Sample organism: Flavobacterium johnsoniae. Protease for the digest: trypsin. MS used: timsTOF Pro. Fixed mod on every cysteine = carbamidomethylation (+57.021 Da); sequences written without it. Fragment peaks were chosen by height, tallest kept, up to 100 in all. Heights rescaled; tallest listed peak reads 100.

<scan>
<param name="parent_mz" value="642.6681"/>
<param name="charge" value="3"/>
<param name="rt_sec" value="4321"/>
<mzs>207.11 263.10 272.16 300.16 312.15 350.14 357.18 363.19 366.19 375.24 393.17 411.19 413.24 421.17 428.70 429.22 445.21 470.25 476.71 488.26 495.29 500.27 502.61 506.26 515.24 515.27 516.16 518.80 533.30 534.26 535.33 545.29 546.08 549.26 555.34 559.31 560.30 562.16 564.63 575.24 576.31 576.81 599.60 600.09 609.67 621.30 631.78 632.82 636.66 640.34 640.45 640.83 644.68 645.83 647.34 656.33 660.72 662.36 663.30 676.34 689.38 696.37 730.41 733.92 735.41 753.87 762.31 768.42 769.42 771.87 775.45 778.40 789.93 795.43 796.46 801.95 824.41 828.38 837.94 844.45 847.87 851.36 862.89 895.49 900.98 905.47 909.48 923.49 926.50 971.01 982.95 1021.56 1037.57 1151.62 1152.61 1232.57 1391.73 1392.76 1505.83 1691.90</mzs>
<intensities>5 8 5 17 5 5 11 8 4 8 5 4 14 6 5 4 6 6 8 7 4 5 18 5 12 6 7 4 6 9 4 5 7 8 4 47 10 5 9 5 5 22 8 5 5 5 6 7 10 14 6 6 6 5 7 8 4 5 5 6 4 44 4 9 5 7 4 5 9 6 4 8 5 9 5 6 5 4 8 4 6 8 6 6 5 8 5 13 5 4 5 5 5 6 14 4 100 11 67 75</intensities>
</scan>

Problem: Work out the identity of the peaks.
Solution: {"207.11": "a2", "300.16": "int N(+0.98)AI", "350.14": "b3", "357.18": "int LQD", "363.19": "y3", "413.24": "int N(+0.98)AIL", "421.17": "b4", "518.80": "y9++", "534.26": "b5", "559.31": "y5", "564.63": "y15+++", "576.31": "y10++", "636.66": "p-H2O+++", "640.34": "y11++", "647.34": "b6", "696.37": "y6", "778.40": "y7-NH3", "795.43": "y7", "824.41": "b15-NH3++", "837.94": "y15-NH3++", "905.47": "y8-H2O", "923.49": "y8", "1151.62": "y10", "1392.76": "y12", "1505.83": "y13", "1691.90": "y15"}

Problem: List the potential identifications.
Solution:
* SFN(+0.98)AILQDIQVHPVTDK [95%]